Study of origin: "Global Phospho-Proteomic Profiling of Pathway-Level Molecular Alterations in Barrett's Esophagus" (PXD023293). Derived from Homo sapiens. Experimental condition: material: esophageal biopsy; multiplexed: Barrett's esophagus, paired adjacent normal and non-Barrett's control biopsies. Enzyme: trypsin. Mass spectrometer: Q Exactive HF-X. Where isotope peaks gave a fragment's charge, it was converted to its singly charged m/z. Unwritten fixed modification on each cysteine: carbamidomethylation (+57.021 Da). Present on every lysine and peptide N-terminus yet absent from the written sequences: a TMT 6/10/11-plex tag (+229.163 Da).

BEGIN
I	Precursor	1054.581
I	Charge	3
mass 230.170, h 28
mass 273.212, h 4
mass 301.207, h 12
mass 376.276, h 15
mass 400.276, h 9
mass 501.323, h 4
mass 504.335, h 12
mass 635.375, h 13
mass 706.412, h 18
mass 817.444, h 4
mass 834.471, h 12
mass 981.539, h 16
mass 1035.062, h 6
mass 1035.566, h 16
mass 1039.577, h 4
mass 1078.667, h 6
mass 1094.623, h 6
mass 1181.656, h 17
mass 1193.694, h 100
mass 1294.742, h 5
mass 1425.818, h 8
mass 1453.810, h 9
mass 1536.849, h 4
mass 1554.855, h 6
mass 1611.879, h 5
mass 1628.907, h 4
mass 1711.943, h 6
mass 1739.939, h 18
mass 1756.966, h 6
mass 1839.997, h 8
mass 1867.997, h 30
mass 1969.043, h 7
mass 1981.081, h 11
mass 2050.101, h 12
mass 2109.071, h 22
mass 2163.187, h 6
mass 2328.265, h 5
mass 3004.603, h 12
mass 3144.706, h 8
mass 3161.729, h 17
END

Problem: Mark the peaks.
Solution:
mz,ion
376.276,y1+ +K
504.335,y2+ +Q
635.375,y3+ +M
706.412,y4+ +A
834.471,y5+ +Q
981.539,y6+ +F
1094.623,y7+ +L
1181.656,y8+ +S
1294.742,y9+ +I
1969.043,y15+
301.207,b1+ +A
400.276,b2+ +V
501.323,b3+ +T
1078.667,b6+ +GYK
1193.694,b7+ +D
1453.810,b9+ +PY
1554.855,b10+ +T
1611.879,b11+ +G
1739.939,b12+ +Q
1867.997,b13+ +Q
1981.081,b14+ +I
2328.265,b17+ +SLF
817.444,y5-NH3+
1536.849,b10-H2O+
2050.101,b15-H2O+
2163.187,b16-H2O+
273.212,a1+
1425.818,a9+
1711.943,a12+
1839.997,a13+
3161.729,parent+
230.170,cleaved tag

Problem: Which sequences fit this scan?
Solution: AVTGYKDPYTGQQISLFQAMQK
Estimated confidence: confident, 99%

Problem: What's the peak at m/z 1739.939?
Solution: The peak at m/z 1739.939 belongs to b12+, i.e. the first 12 residues (AVTGYKDPYTGQ), charge 1+.